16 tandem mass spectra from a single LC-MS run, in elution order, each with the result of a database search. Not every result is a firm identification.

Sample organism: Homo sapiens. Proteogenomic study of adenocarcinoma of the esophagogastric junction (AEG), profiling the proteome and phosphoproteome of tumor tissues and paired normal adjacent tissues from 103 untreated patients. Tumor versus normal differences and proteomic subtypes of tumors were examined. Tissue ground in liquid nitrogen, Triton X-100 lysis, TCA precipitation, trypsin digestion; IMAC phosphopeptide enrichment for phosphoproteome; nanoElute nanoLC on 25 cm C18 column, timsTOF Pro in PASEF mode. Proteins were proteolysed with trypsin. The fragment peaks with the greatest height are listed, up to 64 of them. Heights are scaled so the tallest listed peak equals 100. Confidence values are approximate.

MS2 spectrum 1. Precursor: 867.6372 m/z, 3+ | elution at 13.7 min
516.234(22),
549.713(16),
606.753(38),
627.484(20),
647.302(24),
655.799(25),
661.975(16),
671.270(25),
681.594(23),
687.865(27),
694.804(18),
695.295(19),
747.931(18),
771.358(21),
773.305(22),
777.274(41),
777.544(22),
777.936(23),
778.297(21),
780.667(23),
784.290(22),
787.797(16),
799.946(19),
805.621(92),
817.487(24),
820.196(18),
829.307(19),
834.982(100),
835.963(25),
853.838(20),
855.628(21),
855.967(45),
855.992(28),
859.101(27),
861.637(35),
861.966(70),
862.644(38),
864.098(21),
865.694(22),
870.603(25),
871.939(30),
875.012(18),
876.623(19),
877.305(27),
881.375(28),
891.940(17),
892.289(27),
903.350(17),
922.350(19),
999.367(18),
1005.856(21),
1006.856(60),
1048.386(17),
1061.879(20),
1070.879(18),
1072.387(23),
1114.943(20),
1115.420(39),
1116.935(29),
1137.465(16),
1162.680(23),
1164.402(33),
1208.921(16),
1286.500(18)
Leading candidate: GESSTES[Phospho]DEEEEEGC[Carbamidomethyl]GHTHC[Carbamidomethyl]VR
Confidence: tentative, 45%
Runners-up: anything else - tentative, 55%
Fragment annotation: 606.753 -> y10^2, 671.270 -> y11^2, 805.621 -> y20^3, 834.982 -> precursor-H3PO4^3, 861.637 -> precursor-H2O^3, 861.966 -> precursor-NH3^3, 922.350 -> y15^2, 1005.856 -> y16^2, 1061.879 -> y17-NH3^2, 1115.420 -> y19-H3PO4^2, 1164.402 -> y19^2

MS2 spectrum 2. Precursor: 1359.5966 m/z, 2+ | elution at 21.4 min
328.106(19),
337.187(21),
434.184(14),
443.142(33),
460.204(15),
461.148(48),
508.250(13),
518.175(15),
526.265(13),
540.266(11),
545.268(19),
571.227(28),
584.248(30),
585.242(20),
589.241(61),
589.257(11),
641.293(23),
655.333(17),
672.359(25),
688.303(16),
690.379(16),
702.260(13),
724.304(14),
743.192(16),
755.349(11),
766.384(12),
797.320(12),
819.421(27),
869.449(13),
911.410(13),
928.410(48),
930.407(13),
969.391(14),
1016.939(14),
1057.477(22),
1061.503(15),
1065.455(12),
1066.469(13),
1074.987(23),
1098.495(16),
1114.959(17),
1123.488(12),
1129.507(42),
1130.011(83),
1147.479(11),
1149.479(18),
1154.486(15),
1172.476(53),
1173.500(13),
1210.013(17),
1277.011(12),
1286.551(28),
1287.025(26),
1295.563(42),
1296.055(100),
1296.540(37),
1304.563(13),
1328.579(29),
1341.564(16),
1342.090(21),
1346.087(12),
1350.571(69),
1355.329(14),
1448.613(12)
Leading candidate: ESEDKPEIEDVGS[Dehydrated]DEEEEKKDGDK
Confidence: tentative, 50%
Runners-up: ESEDKPEIEDVGSD[Dehydrated]EEEEKKDGDK - speculative, 10%; ESEDKPEIEDVGSDE[Dehydrated]EEEKKDGDK - speculative, 10%; ESEDKPEIEDVGSDEE[Dehydrated]EEKKDGDK - speculative, 10%; anything else - speculative, 20%
Too few site-determining ions to place the modification firmly.
Fragment annotation, assuming the first: 328.106 -> b3-H2O, 434.184 -> y4, 443.142 -> b4-H2O, 461.148 -> b4, 571.227 -> b5-H2O, 584.248 -> PEIED internal, 589.241 -> b5, 672.359 -> y6-H2O, 690.379 -> y6, 724.304 -> y13^2, 797.320 -> b7-H2O, 819.421 -> y7, 911.410 -> b8-NH3, 928.410 -> b8, 1016.939 -> y18^2, 1057.477 -> b9, 1065.455 -> y19^2, 1129.507 -> y20^2, 1130.011 -> y20^2 13C, 1154.486 -> b10-H2O, 1172.476 -> b10, 1286.551 -> b23^2, 1304.563 -> y11-NH3, 1328.579 -> b12, 1350.571 -> precursor-H2O^2

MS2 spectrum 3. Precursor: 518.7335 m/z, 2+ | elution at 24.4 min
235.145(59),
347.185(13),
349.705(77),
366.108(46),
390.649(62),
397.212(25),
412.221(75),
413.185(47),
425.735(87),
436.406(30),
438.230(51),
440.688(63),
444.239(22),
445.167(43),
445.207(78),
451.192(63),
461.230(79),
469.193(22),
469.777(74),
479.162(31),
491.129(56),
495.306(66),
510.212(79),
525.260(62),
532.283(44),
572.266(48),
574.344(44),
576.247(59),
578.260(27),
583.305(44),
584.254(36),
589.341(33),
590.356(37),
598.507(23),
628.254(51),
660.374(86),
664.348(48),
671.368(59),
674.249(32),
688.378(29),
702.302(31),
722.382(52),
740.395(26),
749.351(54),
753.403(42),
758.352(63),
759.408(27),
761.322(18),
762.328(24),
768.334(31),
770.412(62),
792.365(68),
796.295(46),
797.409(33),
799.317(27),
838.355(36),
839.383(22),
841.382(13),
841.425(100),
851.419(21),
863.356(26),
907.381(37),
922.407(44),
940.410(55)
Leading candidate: PTS[Phospho]PLNAEK
Confidence: good, 90%
Runners-up: PT[Phospho]SPLNAEK - speculative, 5%
Too few site-determining ions to place the modification firmly.
Mods: phosphorylation on S3 | Share of listed intensity explained: 16% | Bonds covered: 4 of 8 | Source protein: Myosin light chain kinase, smooth muscle (MYLK, Q15746) | Taxon: Homo sapiens | Order not fixed by the main ion series: P1-T2, P4-L5, N6-A7, E8-K9
Fragment annotation, assuming the first: 366.108 -> b3, 461.230 -> y4, 576.247 -> b5, 671.368 -> y6, 740.395 -> y7-H3PO4, 761.322 -> b7, 838.355 -> y7, 841.425 -> y8-H3PO4, 922.407 -> y8-NH3

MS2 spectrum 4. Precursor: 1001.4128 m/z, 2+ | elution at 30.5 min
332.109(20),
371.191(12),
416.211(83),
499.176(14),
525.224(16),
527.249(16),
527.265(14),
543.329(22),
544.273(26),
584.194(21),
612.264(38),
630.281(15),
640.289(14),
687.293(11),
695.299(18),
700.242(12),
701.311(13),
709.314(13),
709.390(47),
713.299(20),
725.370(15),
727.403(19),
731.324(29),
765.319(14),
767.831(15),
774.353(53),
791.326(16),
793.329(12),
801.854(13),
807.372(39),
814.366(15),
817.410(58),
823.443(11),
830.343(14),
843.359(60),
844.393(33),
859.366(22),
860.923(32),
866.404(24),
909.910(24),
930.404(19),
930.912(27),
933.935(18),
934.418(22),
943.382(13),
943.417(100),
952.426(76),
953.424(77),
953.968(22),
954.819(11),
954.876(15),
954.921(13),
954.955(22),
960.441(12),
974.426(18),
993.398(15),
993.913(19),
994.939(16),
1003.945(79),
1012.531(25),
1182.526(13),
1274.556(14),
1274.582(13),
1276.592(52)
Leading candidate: IS[Phospho]TSN[Deamidated]GSPGFEYHQPGDK
Confidence: tentative, 50%
Runners-up: ISTSNGS[Phospho]PGFEYHQPGDK with an M+1 precursor - speculative, 10%; anything else - tentative, 40%
Fragment annotation, assuming the first: 371.191 -> b4-H3PO4, 416.211 -> y4, 527.249 -> y5-NH3, 544.273 -> y5, 584.194 -> b5, 630.281 -> b7-H3PO4, 701.311 -> y13-NH3^2, 801.854 -> y15-H2O^2, 844.393 -> y7, 952.426 -> precursor-H3PO4^2, 1274.582 -> y11

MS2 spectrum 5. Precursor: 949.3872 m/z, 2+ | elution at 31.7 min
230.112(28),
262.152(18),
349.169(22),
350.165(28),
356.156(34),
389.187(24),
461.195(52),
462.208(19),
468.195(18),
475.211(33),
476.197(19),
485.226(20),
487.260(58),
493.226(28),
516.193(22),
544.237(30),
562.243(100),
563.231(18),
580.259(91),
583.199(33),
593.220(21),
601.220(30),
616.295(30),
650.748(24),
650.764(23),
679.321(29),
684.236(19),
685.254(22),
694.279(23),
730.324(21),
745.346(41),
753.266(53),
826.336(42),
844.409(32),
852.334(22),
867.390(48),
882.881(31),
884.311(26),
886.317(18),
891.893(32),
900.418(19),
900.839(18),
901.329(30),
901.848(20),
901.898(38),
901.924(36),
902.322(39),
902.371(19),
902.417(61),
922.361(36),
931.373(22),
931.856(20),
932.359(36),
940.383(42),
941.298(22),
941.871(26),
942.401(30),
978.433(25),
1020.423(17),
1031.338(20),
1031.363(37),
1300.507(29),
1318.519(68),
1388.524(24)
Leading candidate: RC[Carbamidomethyl]S[Phospho]VTSMESTVSSGTQT
Confidence: good, 95%
Runners-up: none found
Mods: carbamidomethylation on C2 and phosphorylation on S3 | Share of listed intensity explained: 47% | Bonds covered: 8 of 16 | Source protein: Brefeldin A-inhibited guanine nucleotide-exchange protein 2 (ARFGEF2, Q9Y6D5) | Taxon: Homo sapiens | Order not fixed by the main ion series: R1-V4, S6-M7, S9-T10, S13-G14, T15-T17
Fragment annotation: 230.112 -> y2-H2O, 349.169 -> y3, 475.211 -> y5-H2O, 476.197 -> y5-NH3, 485.226 -> b4-H3PO4, 493.226 -> y5, 516.193 -> b8^2, 562.243 -> y6-H2O, 563.231 -> y6-NH3, 580.259 -> y6, 583.199 -> b4, 601.220 -> b10-H2O^2, 650.764 -> b11-H2O^2, 679.321 -> y7, 684.236 -> b5, 694.279 -> b12-H2O^2, 753.266 -> b6-H2O, 867.390 -> y9, 884.311 -> b7-H2O, 902.322 -> b7, 940.383 -> precursor-H2O^2, 978.433 -> y10-H2O, 1020.423 -> b9-H3PO4, 1031.363 -> b8, 1300.507 -> b11-H2O, 1318.519 -> b11, 1388.524 -> b12-NH3

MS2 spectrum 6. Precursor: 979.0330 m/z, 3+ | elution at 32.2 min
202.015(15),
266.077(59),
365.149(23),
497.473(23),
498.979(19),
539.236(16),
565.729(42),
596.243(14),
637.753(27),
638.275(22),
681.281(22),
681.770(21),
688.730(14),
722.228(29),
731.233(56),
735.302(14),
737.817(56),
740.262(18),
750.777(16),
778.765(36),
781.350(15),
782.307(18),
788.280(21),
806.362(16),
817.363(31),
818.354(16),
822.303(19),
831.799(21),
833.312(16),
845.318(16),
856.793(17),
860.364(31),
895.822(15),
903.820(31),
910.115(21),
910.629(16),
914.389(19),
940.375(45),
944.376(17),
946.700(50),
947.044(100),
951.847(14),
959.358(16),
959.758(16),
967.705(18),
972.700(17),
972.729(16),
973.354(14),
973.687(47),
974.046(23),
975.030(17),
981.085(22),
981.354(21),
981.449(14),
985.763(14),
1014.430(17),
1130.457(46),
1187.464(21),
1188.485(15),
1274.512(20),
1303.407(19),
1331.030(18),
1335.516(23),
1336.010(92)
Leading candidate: S[Phospho]RTLS[Phospho]QS[Phospho]SESGTLSSGPPGHTM[Oxidation]EVSC[Carbamidomethyl]
Confidence: speculative, 15%
Runners-up: S[Phospho]RTLS[Phospho]QSS[Phospho]ESGTLSSGPPGHTM[Oxidation]EVSC[Carbamidomethyl] - speculative, 15%; SRTLS[Phospho]QS[Phospho]S[Phospho]ESGTLSSGPPGHTM[Oxidation]EVSC[Carbamidomethyl] - speculative, 10%; S[Phospho]RTLSQS[Phospho]S[Phospho]ESGTLSSGPPGHTM[Oxidation]EVSC[Carbamidomethyl] - speculative, 10%; anything else - tentative, 50%
Too few site-determining ions to place the modification firmly.
Fragment annotation, assuming the first: 266.077 -> y2, 365.149 -> y3, 565.729 -> y10^2, 637.753 -> y12^2, 681.281 -> y13^2, 722.228 -> b12-H2O^2, 731.233 -> b12^2, 737.817 -> y14^2, 778.765 -> b13-H2O^2, 782.307 -> b14-H3PO4^2, 822.303 -> b14-H2O^2, 833.312 -> b6, 860.364 -> y17^2, 951.847 -> b17^2, 973.354 -> precursor-NH3^3, 973.687 -> precursor-NH3^3 13C, 1130.457 -> y10, 1187.464 -> y11, 1274.512 -> y12, 1303.407 -> b10, 1335.516 -> b24^2

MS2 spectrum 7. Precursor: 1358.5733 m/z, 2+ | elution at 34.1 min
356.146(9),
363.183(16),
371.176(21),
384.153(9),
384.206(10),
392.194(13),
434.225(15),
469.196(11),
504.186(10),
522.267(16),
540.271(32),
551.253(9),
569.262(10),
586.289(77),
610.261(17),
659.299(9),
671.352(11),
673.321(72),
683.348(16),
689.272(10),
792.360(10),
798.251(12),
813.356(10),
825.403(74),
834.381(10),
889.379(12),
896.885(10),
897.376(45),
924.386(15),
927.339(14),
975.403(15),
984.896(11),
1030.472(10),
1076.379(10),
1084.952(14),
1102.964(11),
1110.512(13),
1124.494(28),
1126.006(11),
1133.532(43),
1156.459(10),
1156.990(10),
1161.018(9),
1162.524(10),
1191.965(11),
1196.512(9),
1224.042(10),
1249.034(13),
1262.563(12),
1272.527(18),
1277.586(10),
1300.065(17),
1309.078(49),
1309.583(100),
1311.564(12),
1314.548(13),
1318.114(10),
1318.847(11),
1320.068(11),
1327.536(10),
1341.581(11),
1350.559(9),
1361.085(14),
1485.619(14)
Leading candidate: ATGS[Phospho]AGLLGDPEC[Carbamidomethyl]EGSPPEHSPEQGR with an M+1 precursor
Confidence: fair, 65%
Runners-up: AT[Phospho]GSAGLLGDPEC[Carbamidomethyl]EGSPPEHSPEQGR with an M+1 precursor - speculative, 25%
Too few site-determining ions to place the modification firmly.
Source protein: Brefeldin A-inhibited guanine nucleotide-exchange protein 3 (ARFGEF3, Q5TH69) | Taxon: Homo sapiens
Fragment annotation, assuming the first: 540.271 -> b7-H3PO4, 569.262 -> y5-NH3, 586.289 -> y5, 673.321 -> y6, 792.360 -> y7-H2O, 825.403 -> b10-H3PO4, 896.885 -> y16^2, 1124.494 -> y21^2, 1133.532 -> y10, 1277.586 -> y12, 1309.078 -> precursor-H3PO4^2, 1309.583 -> precursor-H3PO4^2 13C

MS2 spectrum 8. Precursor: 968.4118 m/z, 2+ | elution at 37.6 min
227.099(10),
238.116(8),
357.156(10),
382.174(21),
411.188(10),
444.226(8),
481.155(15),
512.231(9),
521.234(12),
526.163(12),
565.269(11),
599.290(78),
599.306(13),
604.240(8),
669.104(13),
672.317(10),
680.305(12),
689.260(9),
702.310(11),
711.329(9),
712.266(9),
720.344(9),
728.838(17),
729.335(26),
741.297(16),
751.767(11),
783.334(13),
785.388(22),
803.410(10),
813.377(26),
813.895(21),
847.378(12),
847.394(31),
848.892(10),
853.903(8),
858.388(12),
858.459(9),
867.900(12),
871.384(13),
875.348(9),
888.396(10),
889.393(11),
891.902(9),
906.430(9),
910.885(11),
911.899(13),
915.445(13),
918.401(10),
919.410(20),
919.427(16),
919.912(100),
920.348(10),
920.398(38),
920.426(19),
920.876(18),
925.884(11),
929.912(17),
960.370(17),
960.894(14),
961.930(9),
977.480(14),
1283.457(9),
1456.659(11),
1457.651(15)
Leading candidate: SGS[Phospho]PAPETTNESVPFAQH
Confidence: tentative, 40%
Runners-up: S[Phospho]GSPAPETTNESVPFAQH - speculative, 25%; anything else - speculative, 35%
Too few site-determining ions to place the modification firmly.
Fragment annotation, assuming the first: 382.174 -> b5-H3PO4, 565.269 -> y10^2, 599.290 -> y5, 680.305 -> y12^2, 728.838 -> y13^2, 729.335 -> y13^2 13C, 785.388 -> y7, 847.394 -> y16-H3PO4^2, 919.427 -> precursor-H3PO4^2, 1456.659 -> y13, 1457.651 -> y13 13C

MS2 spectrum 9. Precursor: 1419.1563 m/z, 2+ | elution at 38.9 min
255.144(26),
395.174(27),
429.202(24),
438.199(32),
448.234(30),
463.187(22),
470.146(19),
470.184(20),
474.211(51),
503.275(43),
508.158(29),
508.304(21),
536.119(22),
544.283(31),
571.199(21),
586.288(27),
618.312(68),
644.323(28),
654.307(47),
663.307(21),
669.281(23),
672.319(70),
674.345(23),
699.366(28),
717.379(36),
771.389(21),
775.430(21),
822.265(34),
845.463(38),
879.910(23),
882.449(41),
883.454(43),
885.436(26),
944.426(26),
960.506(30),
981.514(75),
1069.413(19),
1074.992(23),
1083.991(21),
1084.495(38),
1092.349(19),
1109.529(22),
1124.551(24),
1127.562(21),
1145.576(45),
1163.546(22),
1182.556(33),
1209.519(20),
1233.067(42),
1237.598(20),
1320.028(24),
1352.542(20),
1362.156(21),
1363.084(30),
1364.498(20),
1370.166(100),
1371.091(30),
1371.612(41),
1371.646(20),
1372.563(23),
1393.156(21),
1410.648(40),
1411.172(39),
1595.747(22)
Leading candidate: PSSTTPTPLVSETGGNSPS[Phospho]DKVDNELK
Confidence: tentative, 45%
Runners-up: PSSTTPTPLVSETGGNS[Phospho]PSDKVDNELK - speculative, 25%; PSSTTPTPLVS[Phospho]ETGGNSPSDKVDNELK - speculative, 15%; anything else - speculative, 15%
Too few site-determining ions to place the modification firmly.
Source protein: Glutamine and serine-rich protein 1 (QSER1, Q2KHR3) | Taxon: Homo sapiens
Fragment annotation, assuming the first: 474.211 -> b5, 503.275 -> y4, 618.312 -> y5, 644.323 -> a7, 654.307 -> b7-H2O, 672.319 -> b7, 699.366 -> y6-H2O, 717.379 -> y6, 845.463 -> y7, 879.910 -> y17-H3PO4^2, 882.449 -> b9, 883.454 -> b9 13C, 960.506 -> y8, 981.514 -> b10, 1074.992 -> y20-NH3^2, 1182.556 -> y22^2, 1233.067 -> y23^2, 1370.166 -> precursor-H3PO4^2, 1410.648 -> precursor-NH3^2, 1595.747 -> b17-H2O

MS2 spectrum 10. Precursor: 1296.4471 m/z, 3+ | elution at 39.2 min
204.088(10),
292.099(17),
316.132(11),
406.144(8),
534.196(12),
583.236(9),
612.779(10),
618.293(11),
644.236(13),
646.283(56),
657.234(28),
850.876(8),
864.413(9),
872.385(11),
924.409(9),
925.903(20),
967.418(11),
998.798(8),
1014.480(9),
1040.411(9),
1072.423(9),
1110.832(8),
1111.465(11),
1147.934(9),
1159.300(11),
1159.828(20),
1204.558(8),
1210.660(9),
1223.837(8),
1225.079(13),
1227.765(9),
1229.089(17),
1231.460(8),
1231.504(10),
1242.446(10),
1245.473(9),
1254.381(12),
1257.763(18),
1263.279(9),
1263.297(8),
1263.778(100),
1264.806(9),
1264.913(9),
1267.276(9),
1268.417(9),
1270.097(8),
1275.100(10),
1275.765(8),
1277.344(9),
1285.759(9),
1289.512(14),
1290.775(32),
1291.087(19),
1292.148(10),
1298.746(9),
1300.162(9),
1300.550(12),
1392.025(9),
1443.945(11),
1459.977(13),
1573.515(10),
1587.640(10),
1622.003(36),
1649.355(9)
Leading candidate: unknown

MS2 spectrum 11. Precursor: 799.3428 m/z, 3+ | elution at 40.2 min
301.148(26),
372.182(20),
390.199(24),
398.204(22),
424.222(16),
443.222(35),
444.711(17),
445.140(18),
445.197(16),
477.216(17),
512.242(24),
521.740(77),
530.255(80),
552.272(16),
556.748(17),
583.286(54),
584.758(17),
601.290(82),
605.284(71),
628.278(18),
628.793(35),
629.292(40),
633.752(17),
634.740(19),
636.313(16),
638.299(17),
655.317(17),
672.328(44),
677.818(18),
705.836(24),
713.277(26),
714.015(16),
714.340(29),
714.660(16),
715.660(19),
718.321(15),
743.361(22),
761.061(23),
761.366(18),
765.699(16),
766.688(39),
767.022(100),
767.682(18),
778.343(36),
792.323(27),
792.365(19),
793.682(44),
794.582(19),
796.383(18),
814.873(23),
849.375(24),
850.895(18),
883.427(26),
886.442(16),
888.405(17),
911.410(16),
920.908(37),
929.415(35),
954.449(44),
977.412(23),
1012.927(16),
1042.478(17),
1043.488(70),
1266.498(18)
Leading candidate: ASAAAASAAAASAASGS[Phospho]PGPGEGSAGGEK
Confidence: good, 85%
Runners-up: anything else - speculative, 15%
Mods: phosphorylation on S17 | Share of listed intensity explained: 57% | Bonds covered: 12 of 28 | Source protein: Transcription intermediary factor 1-beta (TRIM28, Q13263) | Taxon: Homo sapiens | Order not fixed by the main ion series: A1-A4, A11-S15, G16-S17, P18-G19, P20-E22, G23-A25, G26-K29
Fragment annotation: 301.148 -> b4, 372.182 -> b5, 390.199 -> y4, 443.222 -> b6, 444.711 -> y10^2, 512.242 -> b7-H2O, 521.740 -> y12^2, 530.255 -> b7, 583.286 -> b8-H2O, 584.758 -> y14-H3PO4^2, 601.290 -> b8, 605.284 -> y7, 628.278 -> y15-H3PO4^2, 633.752 -> y14^2, 672.328 -> b9, 743.361 -> b10, 766.688 -> precursor-H3PO4^3, 767.022 -> precursor-H3PO4^3 13C, 778.343 -> y19-H3PO4^2, 793.682 -> precursor-NH3^3, 796.383 -> b11-H2O, 849.375 -> y21-H3PO4^2, 883.427 -> b12-H2O, 888.405 -> y10, 954.449 -> b13-H2O, 977.412 -> y23^2, 1012.927 -> y24^2, 1042.478 -> y12, 1266.498 -> y14

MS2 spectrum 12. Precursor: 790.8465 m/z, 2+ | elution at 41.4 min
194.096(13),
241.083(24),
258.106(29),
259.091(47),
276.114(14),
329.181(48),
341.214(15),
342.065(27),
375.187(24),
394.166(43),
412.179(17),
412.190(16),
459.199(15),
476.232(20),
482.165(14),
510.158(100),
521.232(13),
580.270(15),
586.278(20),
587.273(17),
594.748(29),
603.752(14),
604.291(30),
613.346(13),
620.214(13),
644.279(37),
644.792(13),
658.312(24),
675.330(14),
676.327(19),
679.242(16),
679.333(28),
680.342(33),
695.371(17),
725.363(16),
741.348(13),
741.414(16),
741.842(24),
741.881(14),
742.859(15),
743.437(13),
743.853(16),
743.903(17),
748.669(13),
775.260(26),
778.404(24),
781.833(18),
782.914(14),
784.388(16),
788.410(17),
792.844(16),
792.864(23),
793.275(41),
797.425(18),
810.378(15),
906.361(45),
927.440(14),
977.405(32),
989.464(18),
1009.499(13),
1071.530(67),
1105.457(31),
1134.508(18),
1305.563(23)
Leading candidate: SSS[Phospho]PAPADIAQTVQE
Confidence: fair, 75%
Runners-up: SS[Phospho]SPAPADIAQTVQE - speculative, 15%; S[Phospho]SSPAPADIAQTVQE - speculative, 10%
Too few site-determining ions to place the modification firmly.
Source protein: Ras GTPase-activating protein-binding protein 1 (G3BP1, Q13283) | Taxon: Homo sapiens
Fragment annotation, assuming the first: 258.106 -> y2-H2O, 259.091 -> y2-NH3, 276.114 -> y2, 329.181 -> QTV internal, 342.065 -> b3, 375.187 -> y3, 412.179 -> b5-H3PO4, 459.199 -> y4-NH3, 476.232 -> y4, 482.165 -> a5, 510.158 -> b5, 580.270 -> b7-H3PO4, 586.278 -> y5-H2O, 587.273 -> y5-NH3, 604.291 -> y5, 658.312 -> y6-NH3, 675.330 -> y6, 775.260 -> b8-H2O, 781.833 -> precursor-H2O^2, 788.410 -> y7, 793.275 -> b8, 906.361 -> b9, 977.405 -> b10, 1071.530 -> y10, 1105.457 -> b11, 1305.563 -> b13

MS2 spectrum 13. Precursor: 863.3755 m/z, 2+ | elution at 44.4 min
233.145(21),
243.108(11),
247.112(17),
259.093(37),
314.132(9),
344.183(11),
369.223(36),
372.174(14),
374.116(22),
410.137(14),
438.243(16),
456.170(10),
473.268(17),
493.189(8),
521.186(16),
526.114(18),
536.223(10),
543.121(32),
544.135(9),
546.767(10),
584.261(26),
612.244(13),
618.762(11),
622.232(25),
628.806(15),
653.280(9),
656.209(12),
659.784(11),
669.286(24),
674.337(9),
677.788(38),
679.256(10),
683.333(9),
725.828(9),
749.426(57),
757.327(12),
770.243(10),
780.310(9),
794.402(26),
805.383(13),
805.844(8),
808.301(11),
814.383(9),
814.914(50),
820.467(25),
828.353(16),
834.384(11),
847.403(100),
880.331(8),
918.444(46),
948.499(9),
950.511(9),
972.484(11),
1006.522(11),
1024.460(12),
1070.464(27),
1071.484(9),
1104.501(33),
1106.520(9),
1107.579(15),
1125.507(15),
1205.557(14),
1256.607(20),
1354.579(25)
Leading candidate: DEEFTGEAPTLS[Phospho]PPR
Confidence: firm, 99%
Runners-up: none found
Mods: phosphorylation on S12 | Share of listed intensity explained: 40% | Bonds covered: 9 of 14 | Source protein: Serine/threonine-protein kinase N1 (PKN1, Q16512) | Taxon: Homo sapiens | Order not fixed by the main ion series: P9-L11, P13-R15
Fragment annotation: 369.223 -> y3, 374.116 -> b3, 438.243 -> y4-H3PO4, 493.189 -> a4, 521.186 -> b4, 536.223 -> y4, 622.232 -> b5, 679.256 -> b6, 749.426 -> y7-H3PO4, 805.844 -> y14^2, 808.301 -> b7, 814.383 -> precursor-H3PO4^2, 820.467 -> y8-H3PO4, 847.403 -> y7, 918.444 -> y8, 1006.522 -> y10-H3PO4, 1104.501 -> y10, 1107.579 -> y11-H3PO4, 1205.557 -> y11

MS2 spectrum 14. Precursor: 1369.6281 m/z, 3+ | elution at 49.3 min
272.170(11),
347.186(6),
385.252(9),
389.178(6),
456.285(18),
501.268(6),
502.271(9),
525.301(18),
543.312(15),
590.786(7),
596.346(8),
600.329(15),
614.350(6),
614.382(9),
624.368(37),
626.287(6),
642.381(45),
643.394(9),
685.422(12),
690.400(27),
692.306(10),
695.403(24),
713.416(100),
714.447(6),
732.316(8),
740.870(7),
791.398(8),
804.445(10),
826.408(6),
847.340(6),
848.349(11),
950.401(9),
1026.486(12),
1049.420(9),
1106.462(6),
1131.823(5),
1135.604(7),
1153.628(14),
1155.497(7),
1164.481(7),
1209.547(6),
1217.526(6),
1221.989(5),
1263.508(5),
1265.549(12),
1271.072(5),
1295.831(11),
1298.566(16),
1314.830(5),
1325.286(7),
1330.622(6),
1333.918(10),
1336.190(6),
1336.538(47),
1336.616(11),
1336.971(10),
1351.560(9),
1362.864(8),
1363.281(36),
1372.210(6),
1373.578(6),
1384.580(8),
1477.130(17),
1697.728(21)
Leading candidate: IVVGSSVAPGNTAPSPSS[Phospho]PTS[Phospho]PTSDATTSLEMNNPHAIPR with an M+2 precursor
Confidence: tentative, 40%
Runners-up: IVVGSSVAPGNTAPSPS[Phospho]S[Phospho]PTSPTSDATTSLEMNNPHAIPR with an M+2 precursor - speculative, 10%; IVVGSSVAPGNTAPSPS[Phospho]SPTS[Phospho]PTSDATTSLEMNNPHAIPR with an M+2 precursor - speculative, 10%; IVVGSSVAPGNTAPS[Phospho]PSS[Phospho]PTSPTSDATTSLEMNNPHAIPR with an M+2 precursor - speculative, 5%; anything else - speculative, 35%
Too few site-determining ions to place the modification firmly.
Fragment annotation, assuming the first: 272.170 -> y2, 385.252 -> y3, 456.285 -> b5, 525.301 -> b6-H2O, 543.312 -> b6, 614.382 -> a7, 624.368 -> b7-H2O, 642.381 -> b7, 685.422 -> a8, 690.400 -> y6, 695.403 -> b8-H2O, 713.416 -> b8, 804.445 -> y7, 826.408 -> y15^2, 1026.486 -> y19^2, 1135.604 -> b13-H2O, 1153.628 -> b13, 1363.281 -> precursor-NH3^3, 1384.580 -> y25^2

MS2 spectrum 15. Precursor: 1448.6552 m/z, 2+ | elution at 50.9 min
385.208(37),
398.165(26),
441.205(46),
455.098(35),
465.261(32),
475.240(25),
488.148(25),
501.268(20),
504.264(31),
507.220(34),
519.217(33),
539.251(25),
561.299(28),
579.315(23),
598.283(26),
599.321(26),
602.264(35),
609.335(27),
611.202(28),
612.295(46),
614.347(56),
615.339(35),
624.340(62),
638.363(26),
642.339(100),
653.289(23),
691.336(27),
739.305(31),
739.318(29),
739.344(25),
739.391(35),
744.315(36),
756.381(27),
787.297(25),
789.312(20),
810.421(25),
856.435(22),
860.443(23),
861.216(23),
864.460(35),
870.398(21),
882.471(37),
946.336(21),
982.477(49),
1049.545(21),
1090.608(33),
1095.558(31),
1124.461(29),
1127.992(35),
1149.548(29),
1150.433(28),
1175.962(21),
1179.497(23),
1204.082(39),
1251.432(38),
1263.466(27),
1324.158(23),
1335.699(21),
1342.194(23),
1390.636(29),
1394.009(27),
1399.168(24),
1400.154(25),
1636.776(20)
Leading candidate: no peptide assigned

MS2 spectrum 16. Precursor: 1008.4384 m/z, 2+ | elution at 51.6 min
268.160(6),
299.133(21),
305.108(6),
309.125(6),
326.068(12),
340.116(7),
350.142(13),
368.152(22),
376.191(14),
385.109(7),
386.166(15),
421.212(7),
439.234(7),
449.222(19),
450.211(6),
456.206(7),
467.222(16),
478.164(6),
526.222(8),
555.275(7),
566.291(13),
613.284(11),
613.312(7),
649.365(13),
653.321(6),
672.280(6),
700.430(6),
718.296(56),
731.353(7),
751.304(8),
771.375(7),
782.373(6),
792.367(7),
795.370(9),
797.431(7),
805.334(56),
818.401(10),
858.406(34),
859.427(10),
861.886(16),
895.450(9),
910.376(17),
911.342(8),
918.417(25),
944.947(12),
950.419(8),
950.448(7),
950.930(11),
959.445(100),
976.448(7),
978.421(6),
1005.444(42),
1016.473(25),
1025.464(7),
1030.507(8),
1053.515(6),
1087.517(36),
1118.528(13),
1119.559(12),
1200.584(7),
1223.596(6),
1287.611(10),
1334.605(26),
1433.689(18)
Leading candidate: S[Phospho]SAASVVSEISLSPDTDDR
Confidence: fair, 75%
Runners-up: SS[Phospho]AASVVSEISLSPDTDDR - speculative, 15%; SSAAS[Phospho]VVSEISLSPDTDDR - speculative, 10%
Too few site-determining ions to place the modification firmly.
Source protein: Golgin subfamily A member 3 (GOLGA3, Q08378) | Taxon: Homo sapiens
Fragment annotation, assuming the first: 299.133 -> b4-H3PO4, 326.068 -> b3, 386.166 -> b5-H3PO4, 718.296 -> y6, 751.304 -> b8-H2O, 805.334 -> y7, 918.417 -> y8, 959.445 -> precursor-H3PO4^2, 1005.444 -> y9, 1118.528 -> y10, 1334.605 -> y12, 1433.689 -> y13